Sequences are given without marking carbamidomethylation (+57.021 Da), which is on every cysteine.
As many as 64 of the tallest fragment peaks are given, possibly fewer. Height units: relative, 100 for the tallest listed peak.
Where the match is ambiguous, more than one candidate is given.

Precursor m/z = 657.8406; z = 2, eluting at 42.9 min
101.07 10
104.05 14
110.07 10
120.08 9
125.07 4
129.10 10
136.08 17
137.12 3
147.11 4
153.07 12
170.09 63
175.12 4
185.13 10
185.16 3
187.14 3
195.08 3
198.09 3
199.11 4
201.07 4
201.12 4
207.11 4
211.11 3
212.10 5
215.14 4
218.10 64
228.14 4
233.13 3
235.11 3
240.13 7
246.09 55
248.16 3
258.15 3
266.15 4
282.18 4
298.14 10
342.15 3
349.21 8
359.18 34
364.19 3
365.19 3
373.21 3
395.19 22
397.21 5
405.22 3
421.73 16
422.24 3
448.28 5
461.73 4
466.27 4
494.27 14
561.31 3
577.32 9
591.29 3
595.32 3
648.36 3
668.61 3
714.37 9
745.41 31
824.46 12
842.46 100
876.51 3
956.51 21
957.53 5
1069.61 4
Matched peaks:
147.11 → y1+ +K
248.16 → y2+ +T
349.21 → y3+ +T
448.28 → y4+ +V
577.32 → y5+ +E
648.36 → y6+ +A
745.41 → y7+ +P
373.21 → y7++
842.46 → y8+ +P
421.73 → y8++
956.51 → y9+ +N
246.09 → b2+ +NM
359.18 → b3+ +L
129.10 → y1-H2O+
824.46 → y8-H2O+
342.15 → b3-NH3+
218.10 → a2+
201.12 → internal VT
212.10 → internal NP
228.14 → internal LN
266.15 → internal PPA
298.14 → internal PAE
395.19 → internal PPAE
397.21 → internal PAEV
422.24 → internal LNPP
494.27 → internal PPAEV
104.05 → M immonium
Hits:
  NMLNPPAEVTTK | very high
Mods: none; Formula: C56H95N15O19S; Mass error: +1.3 ppm; Matched intensity: 66%; From protein: X-ray repair cross-complementing protein 5 (XRCC5, P13010); Taxon: Homo sapiens; Observed mass: 1313.667 Da

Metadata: The analysed material came from Homo sapiens. Conditions of this sample: material: cultured colon cancer cells; method: Q Exactive LC-MS/MS. The data were collected using HCD fragmentation.